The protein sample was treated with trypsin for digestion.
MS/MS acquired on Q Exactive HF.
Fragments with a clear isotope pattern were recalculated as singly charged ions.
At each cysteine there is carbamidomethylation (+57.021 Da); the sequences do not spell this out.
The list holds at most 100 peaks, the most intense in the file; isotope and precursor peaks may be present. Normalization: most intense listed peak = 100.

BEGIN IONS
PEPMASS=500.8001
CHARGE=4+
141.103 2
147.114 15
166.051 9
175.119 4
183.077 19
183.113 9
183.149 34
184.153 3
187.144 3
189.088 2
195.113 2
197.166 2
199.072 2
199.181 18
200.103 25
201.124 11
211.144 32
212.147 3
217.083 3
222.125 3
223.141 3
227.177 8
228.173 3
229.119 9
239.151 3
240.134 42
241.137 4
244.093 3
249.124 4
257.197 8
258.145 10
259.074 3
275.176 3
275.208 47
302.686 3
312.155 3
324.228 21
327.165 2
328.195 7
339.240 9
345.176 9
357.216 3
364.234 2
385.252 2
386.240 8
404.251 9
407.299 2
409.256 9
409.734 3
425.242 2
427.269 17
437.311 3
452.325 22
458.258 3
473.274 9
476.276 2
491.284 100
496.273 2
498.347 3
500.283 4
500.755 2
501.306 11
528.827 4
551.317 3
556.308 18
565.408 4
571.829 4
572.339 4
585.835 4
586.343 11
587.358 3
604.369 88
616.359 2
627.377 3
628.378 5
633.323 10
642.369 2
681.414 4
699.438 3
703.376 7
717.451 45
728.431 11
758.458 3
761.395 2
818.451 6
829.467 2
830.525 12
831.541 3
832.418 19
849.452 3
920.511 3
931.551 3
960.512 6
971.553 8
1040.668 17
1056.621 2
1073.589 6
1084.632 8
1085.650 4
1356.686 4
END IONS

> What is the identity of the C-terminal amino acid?
Lysine, K.

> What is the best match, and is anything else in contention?
AQKVEFEKPLILLSEKK
Conf.: 0.99

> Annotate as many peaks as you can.
147.114 = y(1), 183.077 = b(2)-NH3, 183.113 = internal LS-H2O, 183.149 = internal PL-CO, 184.153 = internal PL-CO isotope, 189.088 = internal SE-CO, 199.072 = internal SE-H2O, 199.181 = internal LI-CO, 200.103 = b(2), 201.124 = internal LS, 211.144 = internal PL, 212.147 = internal PL isotope, 217.083 = internal SE, 227.177 = internal LI, 229.119 = internal VE, 240.134 = internal EK-H2O, 241.137 = internal EK-H2O isotope, 257.197 = y(2)-H2O, 258.145 = internal EK, 275.208 = y(2), 302.686 = y(5)(2+), 324.228 = internal PLI, 327.165 = internal SEK-H2O, 328.195 = b(3), 339.240 = internal KPL, 345.176 = internal SEK, 357.216 = internal KVE, 386.240 = y(3)-H2O, 404.251 = y(3), 409.256 = b(4)-H2O, 427.269 = b(4), 437.311 = internal PLIL, 452.325 = internal KPLI, 458.258 = internal LSEK, 473.274 = y(4)-H2O, 491.284 = y(4), 556.308 = b(5), 585.835 = b(10)(2+), 604.369 = y(5), 642.369 = b(11)(2+), 699.438 = y(6)-H2O, 703.376 = b(6), 717.451 = y(6), 830.525 = y(7), 832.418 = b(7), 960.512 = b(8), 1040.668 = y(9)

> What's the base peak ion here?
You are looking at y(4) at m/z 491.284, which corresponds to the last 4 residues (SEKK), charge 1+.